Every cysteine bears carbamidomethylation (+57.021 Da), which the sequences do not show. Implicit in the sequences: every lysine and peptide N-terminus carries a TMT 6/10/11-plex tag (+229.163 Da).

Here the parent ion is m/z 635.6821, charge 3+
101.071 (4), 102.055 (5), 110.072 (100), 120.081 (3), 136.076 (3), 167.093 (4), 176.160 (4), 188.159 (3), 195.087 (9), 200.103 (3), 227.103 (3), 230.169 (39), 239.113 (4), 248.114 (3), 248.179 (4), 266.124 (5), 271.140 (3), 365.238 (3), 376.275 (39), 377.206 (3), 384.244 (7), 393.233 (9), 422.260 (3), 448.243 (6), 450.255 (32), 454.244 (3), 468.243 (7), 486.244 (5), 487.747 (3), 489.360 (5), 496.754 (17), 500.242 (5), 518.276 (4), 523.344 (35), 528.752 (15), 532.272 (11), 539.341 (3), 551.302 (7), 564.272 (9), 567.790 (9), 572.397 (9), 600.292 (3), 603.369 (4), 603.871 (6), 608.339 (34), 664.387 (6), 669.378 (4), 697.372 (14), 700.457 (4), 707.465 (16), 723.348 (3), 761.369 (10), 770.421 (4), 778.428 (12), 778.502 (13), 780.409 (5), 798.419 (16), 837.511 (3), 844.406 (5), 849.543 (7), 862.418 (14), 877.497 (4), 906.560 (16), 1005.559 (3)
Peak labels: y1 +K 376.28 | y2 +F 523.34 | y4 +AI 707.47 | y5 +A 778.50 | y6 +A 849.54 | y7 +G 906.56 | b1 +M[Oxidation] 377.21 | b2 +A 448.24 | b5 +PSE 761.37 | b6 +T 862.42 | b7^2 +H 500.24 | b8^2 +G 528.75 | b9^2 +A 564.27 | b2-CH4SO 384.24 | b5-CH4SO 697.37 | b6-CH4SO 798.42 | b6-H2O 844.41 | int(HG-CO) 167.09 | int(HG) 195.09 | int(GAA) 200.10 | int(TH) 239.11 | int(HGA) 266.12 | int(GAAA) 271.14 | immonium E 102.06 | immonium H 110.07 | immonium F 120.08 | intact tag 230.17
Match: M[Oxidation]APSETHGAAAIFK (99%)
Formula: C79[13C]8H139N19[15N]2O24S; Precursor mass error: +0.7 ppm; Intensity explained: 62%; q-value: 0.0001; Protein: Myoferlin (MYOF, Q9NZM1); Taxon: Homo sapiens; Observed mass: 1904.024 Da; Order taken from the database: P3-E5, A11-I12

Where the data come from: The biological material was derived from Homo sapiens. The protein sample was treated with trypsin for digestion. Tandem mass spectra were obtained on Q Exactive by means of HCD fragmentation.